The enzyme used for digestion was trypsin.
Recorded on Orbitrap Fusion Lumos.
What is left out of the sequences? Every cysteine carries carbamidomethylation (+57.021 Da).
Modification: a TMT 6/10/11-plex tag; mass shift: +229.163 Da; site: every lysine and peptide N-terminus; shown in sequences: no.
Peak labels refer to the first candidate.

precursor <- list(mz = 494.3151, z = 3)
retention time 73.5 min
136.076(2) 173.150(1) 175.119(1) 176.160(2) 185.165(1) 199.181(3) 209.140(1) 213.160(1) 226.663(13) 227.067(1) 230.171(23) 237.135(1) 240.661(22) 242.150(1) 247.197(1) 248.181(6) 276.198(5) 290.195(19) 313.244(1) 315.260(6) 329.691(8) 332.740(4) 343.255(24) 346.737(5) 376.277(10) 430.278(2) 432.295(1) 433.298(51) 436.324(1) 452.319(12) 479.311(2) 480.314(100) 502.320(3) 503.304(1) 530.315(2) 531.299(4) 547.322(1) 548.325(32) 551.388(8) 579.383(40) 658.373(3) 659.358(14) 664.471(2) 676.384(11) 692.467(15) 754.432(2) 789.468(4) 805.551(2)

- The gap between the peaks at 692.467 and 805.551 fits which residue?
  The gap amounts to 113.084; the matching residue is leucine or isoleucine (L/I) at residue mass 113.084.

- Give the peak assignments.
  [(376.28, "y1"), (433.30, "y2"), (548.33, "y3"), (676.38, "y4"), (789.47, "y5"), (343.26, "b1"), (480.31, "b2"), (240.66, "b2^2"), (579.38, "b3"), (290.20, "b3^2"), (692.47, "b4"), (346.74, "b4^2"), (805.55, "b5"), (530.32, "y3-H2O"), (531.30, "y3-NH3"), (658.37, "y4-H2O"), (659.36, "y4-NH3"), (315.26, "a1"), (452.32, "a2"), (551.39, "a3"), (664.47, "a4"), (185.17, "int. VL-CO"), (209.14, "int. HV-CO"), (213.16, "int. VL"), (237.14, "int. HV"), (242.15, "int. LQ"), (230.17, "cleaved tag")]

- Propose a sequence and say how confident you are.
  1. LHVLLQN[Deamidated]GK, 99%